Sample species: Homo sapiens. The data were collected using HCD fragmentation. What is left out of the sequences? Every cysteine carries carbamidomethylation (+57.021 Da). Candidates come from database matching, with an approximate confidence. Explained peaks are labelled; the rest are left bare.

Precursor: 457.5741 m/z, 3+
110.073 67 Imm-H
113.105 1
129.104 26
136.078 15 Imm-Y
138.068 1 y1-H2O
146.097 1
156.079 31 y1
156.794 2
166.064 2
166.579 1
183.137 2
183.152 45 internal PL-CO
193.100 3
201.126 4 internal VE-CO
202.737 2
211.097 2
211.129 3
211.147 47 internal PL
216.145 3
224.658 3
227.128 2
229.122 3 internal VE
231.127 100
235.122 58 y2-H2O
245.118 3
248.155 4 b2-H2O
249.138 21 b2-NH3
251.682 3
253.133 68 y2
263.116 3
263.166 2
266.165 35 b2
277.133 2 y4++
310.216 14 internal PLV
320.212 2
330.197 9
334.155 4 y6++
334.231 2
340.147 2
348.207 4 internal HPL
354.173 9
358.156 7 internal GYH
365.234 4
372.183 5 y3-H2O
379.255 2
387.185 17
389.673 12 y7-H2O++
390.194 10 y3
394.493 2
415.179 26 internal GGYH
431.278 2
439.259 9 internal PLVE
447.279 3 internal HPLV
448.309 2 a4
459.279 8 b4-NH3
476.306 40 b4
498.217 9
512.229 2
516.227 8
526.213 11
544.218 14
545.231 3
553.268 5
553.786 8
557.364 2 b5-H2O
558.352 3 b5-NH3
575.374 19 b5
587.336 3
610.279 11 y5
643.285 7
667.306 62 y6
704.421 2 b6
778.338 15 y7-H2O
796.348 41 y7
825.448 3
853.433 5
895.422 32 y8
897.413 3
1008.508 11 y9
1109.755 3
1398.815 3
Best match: KHPLVEGGYHPH, almost certain
Modified residues: none
Calculated monoisotopic mass: 1369.6891 Da
Precursor error: +8.3 ppm
Explained intensity: 71%
Backbone bonds with an ion: 10 of 11
Source protein: A disintegrin and metalloproteinase with thrombospondin motifs 12 (ADAMTS12, P58397)
Precursor neutral mass: 1369.700 Da